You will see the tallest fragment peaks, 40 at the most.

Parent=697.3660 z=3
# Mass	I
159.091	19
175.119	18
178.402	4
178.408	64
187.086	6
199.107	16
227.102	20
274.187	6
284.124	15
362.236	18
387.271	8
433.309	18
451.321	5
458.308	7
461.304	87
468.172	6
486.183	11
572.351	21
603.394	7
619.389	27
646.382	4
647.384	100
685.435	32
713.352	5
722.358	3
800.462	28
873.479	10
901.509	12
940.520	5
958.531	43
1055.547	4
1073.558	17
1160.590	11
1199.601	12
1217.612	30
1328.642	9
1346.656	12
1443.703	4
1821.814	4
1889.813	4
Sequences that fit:
1) [TMTpro]-GVWPEGSDGTDINALVR (99%)
Modifications: a TMTpro tag on the N-terminus; Molecular formula: C85[13C]7H145N23[15N]2O30; Explained intensity: 86%; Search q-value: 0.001; Source protein: Echinoderm microtubule-associated protein-like 4 (EML4, Q9HC35); Position in protein: 781-797; Termini: one end was not made by the enzyme; Order not fixed by the main ion series: none
Explained peaks: 175.119 y1+ +R; 274.187 y2+ +V; 387.271 y3+ +L; 458.308 y4+ +A; 572.351 y5+ +N; 685.435 y6+ +I; 800.462 y7+ +D; 901.509 y8+ +T; 958.531 y9+ +G; 1073.558 y10+ +D; 1160.590 y11+ +S; 1217.612 y12+ +G; 1346.656 y13+ +E; 1443.703 y14+ +P; 722.358 y14++; 362.236 b1+ +[TMTpro]-G; 461.304 b2+ +V; 647.384 b3+ +W; 873.479 b5+ +PE; 940.520 y9-H2O+; 1055.547 y10-H2O+; 1199.601 y12-H2O+; 1328.642 y13-H2O+; 713.352 y14-H2O++; 433.309 a2+; 619.389 a3+; 199.107 int(PE-CO); 227.102 int(PE); 284.124 int(PEG); 486.183 int(PEGSD); 159.091 imm(W)

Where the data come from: The sample was prepared from Homo sapiens. Protein cleavage by trypsin. These are HCD spectra acquired on Orbitrap Fusion Lumos.